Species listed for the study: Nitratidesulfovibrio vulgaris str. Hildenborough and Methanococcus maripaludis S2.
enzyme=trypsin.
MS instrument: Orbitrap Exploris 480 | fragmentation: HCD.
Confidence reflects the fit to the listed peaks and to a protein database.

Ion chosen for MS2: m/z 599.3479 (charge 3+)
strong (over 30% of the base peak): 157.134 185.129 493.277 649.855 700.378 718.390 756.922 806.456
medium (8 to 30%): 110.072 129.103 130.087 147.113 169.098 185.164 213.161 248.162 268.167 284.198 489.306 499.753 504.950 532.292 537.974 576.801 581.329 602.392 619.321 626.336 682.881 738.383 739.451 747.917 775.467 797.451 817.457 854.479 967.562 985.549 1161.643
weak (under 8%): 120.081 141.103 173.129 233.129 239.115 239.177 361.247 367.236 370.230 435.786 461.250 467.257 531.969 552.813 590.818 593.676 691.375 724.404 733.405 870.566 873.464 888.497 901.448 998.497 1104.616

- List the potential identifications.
  #1 AIVLTHGHLDHIGAITK (confidence 99%)

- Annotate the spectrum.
  157.134 = a2; 806.456 = y15(2+); 185.129 = b2; 756.922 = y14(2+); 700.378 = y13(2+); 718.390 = b14(2+); 649.855 = y12(2+); 284.198 = b3; 537.974 = y15(3+); 129.103 = y1-18; 489.306 = y5; 185.164 = internal IV-28; 248.162 = y2; 581.329 = y11(2+); 739.451 = y7; 1161.643 = y11; 213.161 = internal IV; 682.881 = b13(2+); 110.072 = immonium H; 797.451 = y15-18(2+); 147.113 = y1; 602.392 = y6; 854.479 = y8; 504.950 = y14(3+); 967.562 = y9; 747.917 = y14-18(2+); 130.087 = y1-17; 370.230 = y7(2+); 239.115 = internal TH; 1104.616 = y10; 691.375 = y13-18(2+); 361.247 = y3; 593.676 = prec-17(3+); 552.813 = y10(2+)